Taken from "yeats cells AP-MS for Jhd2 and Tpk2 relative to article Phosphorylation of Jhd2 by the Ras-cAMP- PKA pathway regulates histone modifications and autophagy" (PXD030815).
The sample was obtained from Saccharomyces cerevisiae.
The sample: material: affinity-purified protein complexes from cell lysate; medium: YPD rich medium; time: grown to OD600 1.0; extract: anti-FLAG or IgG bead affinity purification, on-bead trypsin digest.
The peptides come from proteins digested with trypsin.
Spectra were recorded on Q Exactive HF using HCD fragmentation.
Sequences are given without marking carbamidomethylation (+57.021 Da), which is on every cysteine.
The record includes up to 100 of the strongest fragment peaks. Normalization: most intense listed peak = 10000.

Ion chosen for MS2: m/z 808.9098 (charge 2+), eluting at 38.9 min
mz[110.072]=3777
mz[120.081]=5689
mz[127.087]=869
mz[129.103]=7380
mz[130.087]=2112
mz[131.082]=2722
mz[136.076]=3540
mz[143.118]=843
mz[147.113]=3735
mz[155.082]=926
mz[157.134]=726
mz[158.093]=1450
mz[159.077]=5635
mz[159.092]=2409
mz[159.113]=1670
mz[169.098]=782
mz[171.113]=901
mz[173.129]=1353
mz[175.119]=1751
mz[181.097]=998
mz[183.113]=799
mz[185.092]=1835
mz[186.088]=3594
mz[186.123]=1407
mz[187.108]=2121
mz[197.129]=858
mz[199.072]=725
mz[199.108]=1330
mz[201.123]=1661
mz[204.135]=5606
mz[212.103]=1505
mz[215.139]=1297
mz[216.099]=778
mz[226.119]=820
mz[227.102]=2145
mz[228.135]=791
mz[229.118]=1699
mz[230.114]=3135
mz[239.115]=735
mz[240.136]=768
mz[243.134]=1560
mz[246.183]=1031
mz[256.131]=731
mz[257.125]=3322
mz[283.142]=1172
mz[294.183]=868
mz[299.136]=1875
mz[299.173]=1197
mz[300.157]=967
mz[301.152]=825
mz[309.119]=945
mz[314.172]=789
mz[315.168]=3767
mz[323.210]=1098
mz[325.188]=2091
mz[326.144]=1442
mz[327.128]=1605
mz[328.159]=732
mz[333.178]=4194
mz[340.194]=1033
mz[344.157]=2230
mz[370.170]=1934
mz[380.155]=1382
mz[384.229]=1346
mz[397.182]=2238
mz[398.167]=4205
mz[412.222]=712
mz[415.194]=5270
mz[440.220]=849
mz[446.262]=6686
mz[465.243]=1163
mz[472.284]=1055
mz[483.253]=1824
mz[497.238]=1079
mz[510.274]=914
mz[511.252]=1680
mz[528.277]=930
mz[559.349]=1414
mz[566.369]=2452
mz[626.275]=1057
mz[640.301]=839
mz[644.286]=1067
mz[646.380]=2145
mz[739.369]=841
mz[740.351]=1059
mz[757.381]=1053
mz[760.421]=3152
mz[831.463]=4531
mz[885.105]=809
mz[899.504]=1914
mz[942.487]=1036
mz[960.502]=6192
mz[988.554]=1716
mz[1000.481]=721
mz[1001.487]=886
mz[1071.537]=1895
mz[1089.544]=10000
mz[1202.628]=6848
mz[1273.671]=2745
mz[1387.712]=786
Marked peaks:
mz,ion
147.11,y1
204.14,y2
333.18,y3
446.26,y4
559.35,y5
646.38,y6
760.42,y7
831.46,y8
960.50,y9
1089.54,y10
1202.63,y11
1273.67,y12
1387.71,y13
159.08,b2
230.11,b3
344.16,b4
415.19,b5
528.28,b6
129.10,y1-H2O
130.09,y1-NH3
186.12,y2-H2O
187.11,y2-NH3
315.17,y3-H2O
942.49,y9-H2O
1071.54,y10-H2O
212.10,b3-H2O
326.14,b4-H2O
327.13,b4-NH3
397.18,b5-H2O
398.17,b5-NH3
510.27,b6-H2O
511.25,b6-NH3
640.30,b7-NH3
131.08,a2
158.09,internal AN-CO
173.13,internal SI-CO
183.11,internal SI-H2O
186.09,internal AN
201.12,internal SI
215.14,internal LE-CO
243.13,internal LE
257.13,internal AAN
299.17,internal NAL
300.16,internal IEG
314.17,internal ALE
Peptide candidates:
1. SAANALEEANSIIEGK, probability 99%
Mods: none
Molecular formula: C67H113N19O27
Error: -0.2 ppm
Explained intensity: 64%
Source protein: Nucleolar protein 58 (NOP58, Q12499)
Organism: Saccharomyces cerevisiae
Residues the ladder does not order: S1-A2